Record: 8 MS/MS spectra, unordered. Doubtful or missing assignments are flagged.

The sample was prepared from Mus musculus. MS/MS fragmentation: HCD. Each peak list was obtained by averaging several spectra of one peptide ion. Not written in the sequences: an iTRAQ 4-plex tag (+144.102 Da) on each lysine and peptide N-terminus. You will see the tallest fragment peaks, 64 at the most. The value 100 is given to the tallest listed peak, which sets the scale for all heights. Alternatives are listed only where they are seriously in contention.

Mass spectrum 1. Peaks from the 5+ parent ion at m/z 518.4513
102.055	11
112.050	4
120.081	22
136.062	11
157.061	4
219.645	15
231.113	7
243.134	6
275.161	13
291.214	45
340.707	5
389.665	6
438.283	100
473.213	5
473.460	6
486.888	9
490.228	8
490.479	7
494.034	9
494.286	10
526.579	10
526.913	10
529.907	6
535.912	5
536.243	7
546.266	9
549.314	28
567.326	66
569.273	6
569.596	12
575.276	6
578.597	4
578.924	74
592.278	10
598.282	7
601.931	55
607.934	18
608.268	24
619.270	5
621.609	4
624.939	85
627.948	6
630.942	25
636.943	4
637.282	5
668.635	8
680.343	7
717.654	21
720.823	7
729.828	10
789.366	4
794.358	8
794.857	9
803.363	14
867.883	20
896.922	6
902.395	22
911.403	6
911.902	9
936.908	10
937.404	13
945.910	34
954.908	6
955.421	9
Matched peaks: 438.283 [y2], 578.924 [b13+++], 567.326 [y3], 291.214 [y1], 945.910 [b15-H2O++], 549.314 [y3-H2O], 608.268 [b14+++ isotope], 902.395 [b14-H2O++], 120.081 [imm F], 717.654 [b17+++], 867.883 [b13++], 607.934 [b14+++], 219.645 [y2++], 803.363 [b12++], 275.161 [y3-H2O++], 102.055 [imm E], 729.828 [b11++], 486.888 [b11+++], 911.902 [b14++ isotope], 794.857 [b12-H2O++ isotope], 955.421 [b15++ isotope], 794.358 [b12-H2O++], 680.343 [b5-H3PO4], 536.243 [b12+++ isotope], 720.823 [b11-H2O++], 954.908 [b15++], 243.134 [internal-LE], 911.403 [b14++], 389.665 [b5++], 535.912 [b12+++], 637.282 [b15+++ isotope], 340.707 [y4++], 636.943 [b15+++]
Shortlist:
1. ELSHS(ph)PPRENSFESSLEFK (tentative)
2. ELS(ph)HSPPRENSFESSLEFK (tentative)
The doubt is over which residue is modified.

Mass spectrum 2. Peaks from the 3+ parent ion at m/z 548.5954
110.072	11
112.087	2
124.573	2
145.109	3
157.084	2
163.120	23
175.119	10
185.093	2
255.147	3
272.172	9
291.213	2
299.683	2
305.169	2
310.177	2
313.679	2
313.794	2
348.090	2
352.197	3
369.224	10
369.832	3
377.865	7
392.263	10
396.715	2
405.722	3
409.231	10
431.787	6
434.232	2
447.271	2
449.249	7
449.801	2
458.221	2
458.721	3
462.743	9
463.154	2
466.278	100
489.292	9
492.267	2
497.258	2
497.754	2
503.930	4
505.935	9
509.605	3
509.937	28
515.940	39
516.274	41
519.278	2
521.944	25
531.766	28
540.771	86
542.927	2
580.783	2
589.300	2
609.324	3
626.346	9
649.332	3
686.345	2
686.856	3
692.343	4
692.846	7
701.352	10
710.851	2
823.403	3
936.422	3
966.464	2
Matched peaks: 466.278 [y4], 516.274 [precursor-H3PO4+++ isotope], 515.940 [precursor-H3PO4+++], 175.119 [y1], 369.224 [y3], 272.172 [y2], 449.249 [y4-NH3], 145.109 [cleaved tag], 352.197 [y3-NH3], 255.147 [y2-NH3], 542.927 [precursor-NH3+++], 580.783 [y10-H3PO4++], 112.087 [imm R-NH3]
Shortlist:
1. GSPALS(ph)T(ph)LFPPPR (tentative)
2. GS(ph)PALS(ph)TLFPPPR (doubtful)
3. GS(ph)PALST(ph)LFPPPR (doubtful)
The doubt is over which residue is modified.

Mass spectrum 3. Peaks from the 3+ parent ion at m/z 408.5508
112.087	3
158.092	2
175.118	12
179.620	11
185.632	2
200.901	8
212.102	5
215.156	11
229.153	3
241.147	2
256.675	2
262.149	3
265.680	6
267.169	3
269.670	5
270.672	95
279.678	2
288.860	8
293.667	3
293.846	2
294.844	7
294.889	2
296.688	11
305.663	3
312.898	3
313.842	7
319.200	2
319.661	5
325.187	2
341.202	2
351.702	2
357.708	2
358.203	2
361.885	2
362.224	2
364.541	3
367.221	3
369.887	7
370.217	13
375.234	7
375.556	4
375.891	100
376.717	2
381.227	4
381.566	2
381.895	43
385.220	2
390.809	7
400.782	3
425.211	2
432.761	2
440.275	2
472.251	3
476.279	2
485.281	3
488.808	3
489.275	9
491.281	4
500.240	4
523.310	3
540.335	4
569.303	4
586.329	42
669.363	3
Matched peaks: 375.891 [precursor-H3PO4+++], 270.672 [b4-H3PO4++], 586.329 [y5], 175.118 [y1], 179.620 [b2++], 489.275 [y4], 375.234 [y3], 319.661 [b4++], 212.102 [internal-PN], 569.303 [y5-NH3], 540.335 [b4-H3PO4], 293.667 [y5++], 262.149 [y2], 229.153 [b3++], 669.363 [y6-H3PO4], 112.087 [imm R-NH3], 472.251 [y4-NH3], 425.211 [b6++], 158.092 [y1-NH3], 432.761 [b7-H3PO4++], 319.200 [b5-H3PO4++], 325.187 [internal-PNL], 358.203 [y3-NH3], 341.202 [b2-NH3], 440.275 [b3-NH3], 476.279 [b8-H3PO4++]
Shortlist:
1. GRVT(ph)PNLSR (confident)
Modifications: phosphorylation on T4

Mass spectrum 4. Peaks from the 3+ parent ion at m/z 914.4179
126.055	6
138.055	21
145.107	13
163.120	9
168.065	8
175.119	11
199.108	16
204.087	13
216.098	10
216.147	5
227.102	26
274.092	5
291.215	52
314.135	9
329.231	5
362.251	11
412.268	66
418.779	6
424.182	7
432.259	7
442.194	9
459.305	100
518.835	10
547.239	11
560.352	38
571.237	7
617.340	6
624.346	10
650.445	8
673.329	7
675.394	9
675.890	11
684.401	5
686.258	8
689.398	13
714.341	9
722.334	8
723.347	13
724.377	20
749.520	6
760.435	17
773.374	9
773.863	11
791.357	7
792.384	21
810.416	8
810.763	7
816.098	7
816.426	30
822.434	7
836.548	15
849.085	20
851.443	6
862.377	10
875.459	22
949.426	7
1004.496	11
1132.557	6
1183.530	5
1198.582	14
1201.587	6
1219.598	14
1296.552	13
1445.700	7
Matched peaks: 459.305 [y3], 412.268 [b3-H3PO4], 291.215 [y1], 560.352 [y4], 227.102 [internal-PE], 875.459 [y7], 760.435 [y6], 199.108 [internal-TP], 1198.582 [b12-H3PO4], 1219.598 [y10], 145.107 [cleaved tag], 689.398 [y5], 723.347 [y12++], 1296.552 [b12], 1004.496 [y8], 362.251 [y2], 862.377 [b7-H2O], 216.098 [internal-SQ], 624.346 [b5-H3PO4], 442.194 [internal-PESQ], 714.341 [y12-H2O++], 314.135 [internal-PES], 722.334 [b5], 686.258 [internal-PESQED], 1445.700 [y12], 949.426 [b8-H2O], 791.357 [b6-H2O], 571.237 [internal-PESQE], 1201.587 [y10-H2O], 1132.557 [y9], 329.231 [b2], 216.147 [b1]
Shortlist:
1. ALT(ph)PDSASSGANPESQEDAETPAK (confident)
Modifications: phosphorylation on T3

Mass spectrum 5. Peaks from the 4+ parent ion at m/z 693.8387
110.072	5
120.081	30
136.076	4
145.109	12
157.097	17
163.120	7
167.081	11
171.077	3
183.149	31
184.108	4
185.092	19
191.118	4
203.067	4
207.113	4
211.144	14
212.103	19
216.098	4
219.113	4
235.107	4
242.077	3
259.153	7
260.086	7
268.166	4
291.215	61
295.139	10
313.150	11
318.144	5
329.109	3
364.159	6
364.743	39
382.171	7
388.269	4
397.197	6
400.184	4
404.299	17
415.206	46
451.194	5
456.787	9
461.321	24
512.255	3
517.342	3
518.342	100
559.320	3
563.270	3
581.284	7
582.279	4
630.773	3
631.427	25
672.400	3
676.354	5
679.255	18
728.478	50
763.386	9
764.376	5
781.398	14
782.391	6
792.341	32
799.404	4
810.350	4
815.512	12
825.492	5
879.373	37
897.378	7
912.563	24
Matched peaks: 518.342 [y4], 291.215 [y1], 728.478 [y6], 415.206 [b3-H3PO4], 364.743 [y6++], 879.373 [b7-H2O], 792.341 [b6-H2O], 183.149 [internal-PL-CO], 120.081 [imm F], 631.427 [y5], 912.563 [y8], 461.321 [y3], 185.092 [internal-PS], 212.103 [internal-PN], 679.255 [b5-H2O], 157.097 [internal-PS-CO], 404.299 [y2], 211.144 [internal-PL], 815.512 [y7], 145.109 [cleaved tag], 313.150 [internal-PNT], 167.081 [internal-PS-H2O], 295.139 [internal-PNT-H2O], 456.787 [y8++], 897.378 [b7], 259.153 [b1], 260.086 [internal-SDG], 235.107 [internal-SF], 799.404 [b7-H3PO4], 184.108 [internal-PN-CO], 203.067 [internal-SD], 207.113 [internal-SF-CO], 810.350 [b6], 219.113 [internal-FA], 216.098 [internal-NT], 268.166 [internal-PLG], 400.184 [internal-SPNT], 191.118 [internal-FA-CO], 242.077 [internal-SDG-H2O], 512.255 [b4-H3PO4]
Shortlist:
1. NSS(ph)PSISPNTSFASDGSPSPLGGIK (leaning)
2. NS(ph)SPSISPNTSFASDGSPSPLGGIK (doubtful)
The doubt is over which residue is modified.

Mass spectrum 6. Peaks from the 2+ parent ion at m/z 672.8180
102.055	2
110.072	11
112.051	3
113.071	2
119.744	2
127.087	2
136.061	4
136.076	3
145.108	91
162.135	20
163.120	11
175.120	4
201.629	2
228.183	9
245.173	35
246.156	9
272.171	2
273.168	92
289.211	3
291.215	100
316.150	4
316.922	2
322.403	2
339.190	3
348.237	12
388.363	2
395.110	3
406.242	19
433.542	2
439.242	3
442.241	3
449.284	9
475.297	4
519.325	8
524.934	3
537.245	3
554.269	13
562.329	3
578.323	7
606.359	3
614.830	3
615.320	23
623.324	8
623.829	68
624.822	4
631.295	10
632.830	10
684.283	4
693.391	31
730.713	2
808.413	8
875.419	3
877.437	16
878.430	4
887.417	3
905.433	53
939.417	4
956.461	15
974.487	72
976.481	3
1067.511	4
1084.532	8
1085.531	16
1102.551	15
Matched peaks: 291.215 [y1], 273.168 [b1], 145.108 [cleaved tag], 974.487 [y8-H3PO4], 623.829 [precursor-H3PO4++], 245.173 [a1], 693.391 [y5], 406.242 [y2], 877.437 [y7-H3PO4], 554.269 [b4-H3PO4], 808.413 [y6], 519.325 [y3], 878.430 [y7-H3PO4 isotope], 316.150 [internal-SID], 606.359 [y4], 439.242 [b3-H3PO4]
Shortlist:
1. QPS(ph)DSSIDK (confident)
Modifications: phosphorylation on S3

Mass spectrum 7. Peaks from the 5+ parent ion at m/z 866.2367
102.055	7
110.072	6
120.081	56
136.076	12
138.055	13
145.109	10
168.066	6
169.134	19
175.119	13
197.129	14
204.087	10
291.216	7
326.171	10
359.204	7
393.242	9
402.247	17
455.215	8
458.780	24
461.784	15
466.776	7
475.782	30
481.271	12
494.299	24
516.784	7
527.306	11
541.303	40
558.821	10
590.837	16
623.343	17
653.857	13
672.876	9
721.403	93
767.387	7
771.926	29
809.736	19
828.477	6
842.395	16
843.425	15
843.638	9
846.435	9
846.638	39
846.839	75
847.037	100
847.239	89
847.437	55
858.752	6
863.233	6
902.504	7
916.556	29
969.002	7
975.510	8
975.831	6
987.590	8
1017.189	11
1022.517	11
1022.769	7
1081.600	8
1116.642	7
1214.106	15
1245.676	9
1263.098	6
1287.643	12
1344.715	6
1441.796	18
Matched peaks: 847.037 [precursor-H3PO4^5 2nd isotope], 721.403 [y12++], 847.239 [precursor-H3PO4^5 3rd isotope], 846.839 [precursor-H3PO4^5 isotope], 120.081 [imm F], 541.303 [b7++], 846.638 [precursor-H3PO4^5], 475.782 [b6++], 916.556 [y7], 771.926 [y13++], 494.299 [y8++], 458.780 [y7++], 169.134 [internal-PV-CO], 1441.796 [y12], 402.247 [b5++], 623.343 [y10++], 842.395 [b19+++], 590.837 [b8++], 1214.106 [b19-H3PO4++], 197.129 [internal-PV], 653.857 [b10-H3PO4++], 175.119 [y1], 136.076 [imm Y], 1287.643 [b20-H3PO4++], 481.271 [y12+++], 558.821 [y9++], 145.109 [cleaved tag], 326.171 [internal-PVE], 393.242 [b5-H2O++], 1245.676 [y10], 672.876 [y11++], 987.590 [y8], 455.215 [internal-PVEE], 1081.600 [b7], 466.776 [b6-H2O++], 359.204 [b2], 1116.642 [y9], 102.055 [imm E], 1263.098 [b19++]
Shortlist:
1. VDKATFMVGS(ph)YGPRPEEYEFLTPVEEAPKGMLAR (leaning)
2. VDKATFMVGSY(ph)GPRPEEYEFLTPVEEAPKGMLAR (doubtful)
The doubt is over which residue is modified.

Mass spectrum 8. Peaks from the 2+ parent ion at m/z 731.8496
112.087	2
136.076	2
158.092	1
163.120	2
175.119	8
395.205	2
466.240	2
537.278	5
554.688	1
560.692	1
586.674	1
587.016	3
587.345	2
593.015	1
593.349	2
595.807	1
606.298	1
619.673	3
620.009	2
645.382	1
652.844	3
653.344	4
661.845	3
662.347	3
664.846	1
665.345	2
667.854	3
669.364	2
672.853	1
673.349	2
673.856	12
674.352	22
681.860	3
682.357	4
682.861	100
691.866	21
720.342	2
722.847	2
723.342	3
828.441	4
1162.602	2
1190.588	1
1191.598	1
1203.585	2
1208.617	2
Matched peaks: 682.861 [precursor-H3PO4++], 175.119 [y1], 537.278 [y5], 828.441 [b7-H3PO4], 723.342 [precursor-NH3++], 112.087 [imm R-NH3], 395.205 [y3], 722.847 [precursor-H2O++], 136.076 [imm Y], 720.342 [y7-H3PO4], 466.240 [y4], 158.092 [y1-NH3], 595.807 [b11-H3PO4++], 606.298 [y6-H3PO4], 645.382 [b5]
Shortlist:
1. SSGLRNS(ph)AAGYR (confident)
Modifications: phosphorylation on S7